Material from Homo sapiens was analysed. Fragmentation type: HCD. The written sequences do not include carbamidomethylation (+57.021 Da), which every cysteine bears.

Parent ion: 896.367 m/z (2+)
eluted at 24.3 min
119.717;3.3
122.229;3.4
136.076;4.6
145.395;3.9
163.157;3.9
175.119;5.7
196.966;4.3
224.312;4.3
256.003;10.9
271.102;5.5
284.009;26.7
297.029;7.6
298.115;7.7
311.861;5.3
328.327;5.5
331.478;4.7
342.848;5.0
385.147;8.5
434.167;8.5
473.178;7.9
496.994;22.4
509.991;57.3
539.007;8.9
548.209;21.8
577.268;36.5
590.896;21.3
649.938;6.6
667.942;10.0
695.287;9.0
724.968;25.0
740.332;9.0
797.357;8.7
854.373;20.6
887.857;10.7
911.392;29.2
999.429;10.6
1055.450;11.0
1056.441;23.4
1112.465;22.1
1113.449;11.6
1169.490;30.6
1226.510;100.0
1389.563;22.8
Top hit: GGSGGSYGGGGSGGGYGGGSGSR
Probability correct: 90%
PTMs: none; Calculated monoisotopic mass: 1790.7204 Da; Share of listed intensity explained: 54%
Annotated peaks:
imm. Y	136.076
y1	175.119
b5-H2O	298.115
b6-H2O	385.147
b7-H2O	548.209
y7	577.268
y17 2+	695.287
y8	740.332
y9	797.357
y10	854.373
precursor-NH3 2+	887.857
y11	911.392
y13	1055.450
y14	1112.465
y15	1169.490
y16	1226.510
y17	1389.563